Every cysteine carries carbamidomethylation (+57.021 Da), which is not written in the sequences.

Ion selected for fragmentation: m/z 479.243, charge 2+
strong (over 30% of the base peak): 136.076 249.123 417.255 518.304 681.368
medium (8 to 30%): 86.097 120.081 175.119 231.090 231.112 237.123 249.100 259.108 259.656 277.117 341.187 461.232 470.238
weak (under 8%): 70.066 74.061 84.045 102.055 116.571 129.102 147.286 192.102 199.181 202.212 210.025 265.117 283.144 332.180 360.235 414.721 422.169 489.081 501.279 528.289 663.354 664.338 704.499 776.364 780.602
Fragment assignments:
175.119  y1
360.235  y3
417.255  y4
518.304  y5
259.656  y5++
681.368  y6
341.187  y6++
414.721  y7++
277.117  b2
501.279  y5-NH3
663.354  y6-H2O
664.338  y6-NH3
332.180  y6-H2O++
259.108  b2-H2O
422.169  b3-H2O
102.055  a1
249.123  a2
470.238  precursor-H2O++
237.123  int. YT-CO
265.117  int. YT
74.061  Imm-T
84.045  Imm-E-H2O
120.081  Imm-F
136.076  Imm-Y
Candidate: EFYTGGKR
Reliability: very strong, 99%
Other contenders: none
Mods: none
Elemental formula: C43H64N12O13
Monoisotopic mass: 956.4716 Da
Share of listed intensity explained: 80%
Bonds covered: 6 of 7
Peptide ends: one end was not made by the enzyme
Order not shown by the fragments: G6-K7

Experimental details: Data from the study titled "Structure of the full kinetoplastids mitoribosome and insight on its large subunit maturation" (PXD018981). Species in the dataset: Leishmania tarentolae and Trypanosoma cruzi cruzi. Proteins were subjected to digestion with trypsin. Instrument | Q Exactive.